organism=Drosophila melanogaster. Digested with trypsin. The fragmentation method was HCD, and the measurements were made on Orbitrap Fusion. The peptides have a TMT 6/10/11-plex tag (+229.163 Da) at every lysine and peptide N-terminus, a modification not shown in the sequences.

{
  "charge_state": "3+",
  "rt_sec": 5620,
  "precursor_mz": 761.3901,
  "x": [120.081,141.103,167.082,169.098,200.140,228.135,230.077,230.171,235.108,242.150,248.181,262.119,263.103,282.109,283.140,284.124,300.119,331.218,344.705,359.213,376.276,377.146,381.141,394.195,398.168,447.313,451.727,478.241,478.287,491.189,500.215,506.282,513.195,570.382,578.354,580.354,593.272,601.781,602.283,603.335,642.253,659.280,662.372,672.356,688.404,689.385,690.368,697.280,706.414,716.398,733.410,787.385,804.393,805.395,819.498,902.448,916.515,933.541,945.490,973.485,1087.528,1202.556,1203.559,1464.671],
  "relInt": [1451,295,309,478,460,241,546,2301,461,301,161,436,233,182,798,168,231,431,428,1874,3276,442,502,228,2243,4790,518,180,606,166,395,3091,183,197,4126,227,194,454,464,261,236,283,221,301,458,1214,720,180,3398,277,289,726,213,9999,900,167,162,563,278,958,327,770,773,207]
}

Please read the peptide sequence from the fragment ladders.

With m/z 761.3901 and charge 3+, the precursor has a neutral mass of 2281.148 Da.

The y series is read from the C-terminus and starts from water plus a proton (19.018):
y1 376.276: +357.258 = K(+229.16)
y2 447.313: +71.037 = A
y3 578.354: +131.041 = M
y4 706.414: +128.060 = Q
y5 819.498: +113.084 = L/I
y6 933.541: +114.043 = N
Step from the last y ion to MH+: 1348.61 = residues not identified by this step

b ions in order from the N-terminus, measured from a proton (1.007):
b1 359.213: +358.206 = E with the terminal +229.16
b2 506.282: +147.069 = F
b3 603.335: +97.053 = P
b4 690.368: +87.033 = S
b5 805.395: +115.027 = D
b6 902.448: +97.053 = P
b7 973.485: +71.037 = A
b8 1087.528: +114.043 = N
b9 1202.556: +115.028 = D

Given the precursor mass, the b ion at 1202.556 and the y ion at 933.541 break bonds that are 147.07 apart: F

The spectrum is assigned to EFPSDPANDFNIQMAK, calculated mass 2281.145 Da. Telling L from I takes more than these masses.

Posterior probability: 0.99
Fragment ions: b5 = 805.395 | y2 = 447.313 | y3 = 578.354 | y4 = 706.414 | y1 = 376.276 | b2 = 506.282 | cleaved tag = 230.171 | internal DPAN = 398.168 | b1 = 359.213 | immonium F = 120.081 | y4-NH3 = 689.385 | b7 = 973.485 | y5 = 819.498 | internal PAN = 283.140 | b9+i = 1203.559 | b9 = 1202.556 | b5-H2O = 787.385 | b4 = 690.368 | a2 = 478.287 | y6 = 933.541 | internal ND = 230.077 | internal PA = 169.098 | internal DF-CO = 235.108 | internal NI-CO = 200.140 | y4-H2O = 688.404 | internal NDF = 377.146 | internal FN = 262.119 | a1 = 331.218 | b8 = 1087.528 | b4-H2O = 672.356 | internal IQ = 242.150 | internal PA-CO = 141.103 | internal PANDFN = 659.280 | a7 = 945.490 | b3 = 603.335 | internal NI = 228.135 | internal DF = 263.103 | internal PSD = 300.119 | a4 = 662.372 | internal PSD-H2O = 282.109 | internal DPA = 284.124 | b6 = 902.448 | internal NDFN = 491.189 | y6-NH3 = 916.515